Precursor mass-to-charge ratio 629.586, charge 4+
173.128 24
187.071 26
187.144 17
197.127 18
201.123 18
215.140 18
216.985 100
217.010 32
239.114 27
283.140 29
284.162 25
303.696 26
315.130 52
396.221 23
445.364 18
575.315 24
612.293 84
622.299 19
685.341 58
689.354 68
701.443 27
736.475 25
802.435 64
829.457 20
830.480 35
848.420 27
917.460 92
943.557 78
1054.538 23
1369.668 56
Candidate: KPNALVLHC[Carbamidomethyl]LPAFHDLNTEIGR
Confidence: fairly confident
Other candidates: nothing close
Molecular formula: C112H179N33O31S
Theoretical neutral mass: 2514.3165 Da
Intensity explained: 40%
Protein: Ornithine carbamoyltransferase (argF, Q8DVC9)
Neutral mass: 2514.315 Da
Residues the ladder does not order: K1-L7, H8-L10, P11-F13, T18-R22
Labelled peaks:
173.128 24 unassigned
187.071 26 unassigned
187.144 17 unassigned
197.127 18 unassigned
201.123 18 unassigned
215.140 18 unassigned
216.985 100 unassigned
217.010 32 unassigned
239.114 27 unassigned
283.140 29 int PNA
284.162 25 unassigned
303.696 26 unassigned
315.130 52 unassigned
396.221 23 int PNAL
445.364 18 unassigned
575.315 24 y5
612.293 84 unassigned
622.299 19 unassigned
685.341 58 y12(2+)
689.354 68 y6
701.443 27 unassigned
736.475 25 b7
802.435 64 y7
829.457 20 unassigned
830.480 35 unassigned
848.420 27 unassigned
917.460 92 y8
943.557 78 unassigned
1054.538 23 y9
1369.668 56 y12

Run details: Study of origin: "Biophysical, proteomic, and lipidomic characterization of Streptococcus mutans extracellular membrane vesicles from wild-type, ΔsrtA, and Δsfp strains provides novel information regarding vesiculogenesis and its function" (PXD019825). The sample under study is from Streptococcus mutans serotype C. Sample conditions: material: cytoplasmic membrane; medium: Terleckyj defined medium; genotype: srtA deletion. Proteolytic enzyme: trypsin. The measurements were made on Q Exactive HF.